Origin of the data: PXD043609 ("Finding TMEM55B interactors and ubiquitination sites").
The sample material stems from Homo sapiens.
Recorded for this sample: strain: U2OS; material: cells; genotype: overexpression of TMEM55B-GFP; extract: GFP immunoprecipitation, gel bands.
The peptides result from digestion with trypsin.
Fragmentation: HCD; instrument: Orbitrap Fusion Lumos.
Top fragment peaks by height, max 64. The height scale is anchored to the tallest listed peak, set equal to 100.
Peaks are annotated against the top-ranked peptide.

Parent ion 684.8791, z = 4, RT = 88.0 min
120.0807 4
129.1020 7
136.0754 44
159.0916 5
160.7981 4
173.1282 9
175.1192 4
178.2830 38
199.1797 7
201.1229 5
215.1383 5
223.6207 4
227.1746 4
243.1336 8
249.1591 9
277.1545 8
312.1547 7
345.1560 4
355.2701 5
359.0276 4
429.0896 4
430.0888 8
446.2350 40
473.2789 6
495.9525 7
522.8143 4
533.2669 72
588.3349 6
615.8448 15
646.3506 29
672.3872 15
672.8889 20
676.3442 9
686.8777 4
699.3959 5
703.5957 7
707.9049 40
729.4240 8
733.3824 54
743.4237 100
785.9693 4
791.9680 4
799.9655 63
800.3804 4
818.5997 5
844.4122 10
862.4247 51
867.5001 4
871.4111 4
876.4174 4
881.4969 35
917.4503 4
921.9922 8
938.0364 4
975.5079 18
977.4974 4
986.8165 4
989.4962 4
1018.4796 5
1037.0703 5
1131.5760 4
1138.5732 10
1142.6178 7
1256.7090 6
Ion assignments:
immonium Y	136.0754
internal-SI-CO	173.1282
y1+	175.1192
internal-II-CO	199.1797
internal-SI	201.1229
internal-EL-CO	215.1383
y4++	223.6207
internal-II	227.1746
internal-EL	243.1336
internal-LY-CO	249.1591
internal-LY	277.1545
b3+	355.2701
y4+	446.2350
b8++	473.2789
b14+++	495.9525
b9++	522.8143
y5+	533.2669
b11++	615.8448
y6+	646.3506
b12++	672.3872
b12++ M+1	672.8889
b13-NH3++	699.3959
b13++	707.9049
y7+	733.3824
b14++	743.4237
b15++	799.9655
y8-H2O+	844.4122
y8+	862.4247
b16++	881.4969
b17++	938.0364
y9+	975.5079
b19-H2O++	1037.0703
y10+	1138.5732
Peptide call: KIIPNHELVGELAALYLESISPSSR (prob. 99%)
Mods: none; Formula: C123H202N32O38; Calculated mass: 2735.4858 Da; Precursor error: +0.6 ppm; Intensity explained: 79%; Bonds covered: 15 of 24; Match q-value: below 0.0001; Species: Homo sapiens; Precursor neutral mass: 2735.487 Da; Stretches of unproven order: K1-I3, P4-L8, G10-E11, P22-S24